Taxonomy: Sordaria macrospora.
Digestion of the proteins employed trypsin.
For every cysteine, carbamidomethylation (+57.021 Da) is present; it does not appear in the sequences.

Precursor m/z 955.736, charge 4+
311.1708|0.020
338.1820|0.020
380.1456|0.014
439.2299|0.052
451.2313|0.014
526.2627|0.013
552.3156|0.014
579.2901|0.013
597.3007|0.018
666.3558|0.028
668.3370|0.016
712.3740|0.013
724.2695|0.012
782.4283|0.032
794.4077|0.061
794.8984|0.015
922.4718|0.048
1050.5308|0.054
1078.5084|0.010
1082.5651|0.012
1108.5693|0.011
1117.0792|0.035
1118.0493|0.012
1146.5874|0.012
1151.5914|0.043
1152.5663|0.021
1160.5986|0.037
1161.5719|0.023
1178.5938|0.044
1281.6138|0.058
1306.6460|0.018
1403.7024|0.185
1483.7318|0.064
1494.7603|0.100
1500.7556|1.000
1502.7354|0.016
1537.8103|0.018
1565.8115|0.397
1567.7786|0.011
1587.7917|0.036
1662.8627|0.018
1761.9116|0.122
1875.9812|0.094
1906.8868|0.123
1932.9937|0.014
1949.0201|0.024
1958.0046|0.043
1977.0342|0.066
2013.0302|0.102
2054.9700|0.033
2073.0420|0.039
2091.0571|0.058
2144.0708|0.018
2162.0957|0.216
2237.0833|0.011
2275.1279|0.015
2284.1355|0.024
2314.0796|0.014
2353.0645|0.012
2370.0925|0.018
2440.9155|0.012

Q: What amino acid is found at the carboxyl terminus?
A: Arginine [R].

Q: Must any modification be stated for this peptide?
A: The answer is no.

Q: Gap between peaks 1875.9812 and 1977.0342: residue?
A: The gap amounts to 101.0530; the matching residue is threonine (T) at residue mass 101.0477.

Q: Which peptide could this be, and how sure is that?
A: LLDFHRPSPTTTGAAPVNTNAASPPQQQQQNLTYR
Confidence in the match: confident
Competing matches: none close

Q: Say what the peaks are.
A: 311.1708 (internal PVN), 338.1820 (y2), 439.2299 (y3), 451.2313 (internal PPQQ), 526.2627 (internal PVNTN), 552.3156 (y4), 579.2901 (internal PPQQQ), 597.3007 (internal PVNTNA), 666.3558 (y5), 712.3740 (b13++), 782.4283 (b6), 794.4077 (y6), 922.4718 (y7), 1050.5308 (y8), 1108.5693 (b22-NH3++), 1117.0792 (b22++), 1146.5874 (b10-H2O), 1151.5914 (b23-H2O++), 1160.5986 (b23++), 1161.5719 (b33+++), 1178.5938 (y9), 1306.6460 (y10), 1403.7024 (y11), 1483.7318 (y12-NH3), 1494.7603 (b14), 1500.7556 (y12), 1537.8103 (a15), 1565.8115 (b15), 1587.7917 (y13), 1662.8627 (b16), 1761.9116 (b17), 1875.9812 (b18), 1949.0201 (a19), 1977.0342 (b19), 2073.0420 (b20-H2O), 2091.0571 (b20), 2144.0708 (b21-H2O), 2162.0957 (b21), 2237.0833 (y20-H2O)

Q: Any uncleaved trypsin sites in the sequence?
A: There are none.

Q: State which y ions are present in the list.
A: y2, y3, y4, y5, y6, y7, y8, y9, y10, y11, y12 and y13.

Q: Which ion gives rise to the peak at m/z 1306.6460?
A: For m/z 1306.6460, the assignment is y10: the last 10 residues (QQQQQNLTYR), charge 1+.